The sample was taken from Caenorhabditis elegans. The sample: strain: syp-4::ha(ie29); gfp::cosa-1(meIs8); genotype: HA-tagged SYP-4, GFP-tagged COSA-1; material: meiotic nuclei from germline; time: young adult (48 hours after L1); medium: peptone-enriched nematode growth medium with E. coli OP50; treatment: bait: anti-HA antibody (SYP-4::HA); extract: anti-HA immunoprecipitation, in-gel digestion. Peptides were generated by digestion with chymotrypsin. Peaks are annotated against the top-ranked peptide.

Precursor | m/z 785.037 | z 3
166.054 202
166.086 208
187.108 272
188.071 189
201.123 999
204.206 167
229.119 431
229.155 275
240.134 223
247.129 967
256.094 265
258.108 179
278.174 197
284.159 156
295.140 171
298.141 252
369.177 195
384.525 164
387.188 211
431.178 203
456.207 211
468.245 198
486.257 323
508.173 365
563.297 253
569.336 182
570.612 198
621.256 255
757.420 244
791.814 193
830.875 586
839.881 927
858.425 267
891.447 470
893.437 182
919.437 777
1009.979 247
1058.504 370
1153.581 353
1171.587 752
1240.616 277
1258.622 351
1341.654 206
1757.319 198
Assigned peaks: 201.12 internal-IS | 229.12 y2-H2O | 247.13 y2 | 369.18 b3-H2O | 387.19 b3 | 431.18 internal-DISD | 468.25 b4-H2O | 486.26 b4 | 830.88 b15-H2O++ | 839.88 b15++ | 858.43 b7 | 1058.50 b9 | 1153.58 b10-H2O | 1171.59 b10 | 1240.62 b11-H2O | 1258.62 b11 | 1341.65 b12-CH4SO
Match: EEKVKEDAEISM[+15.9949]GTDISDIDL
Reliability: 0.90
Mods: oxidation on M12
Chemical formula: C97H161N23O42S
Monoisotopic mass: 2352.0890 Da
Intensity explained: 53%
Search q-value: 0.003
Organism: Caenorhabditis elegans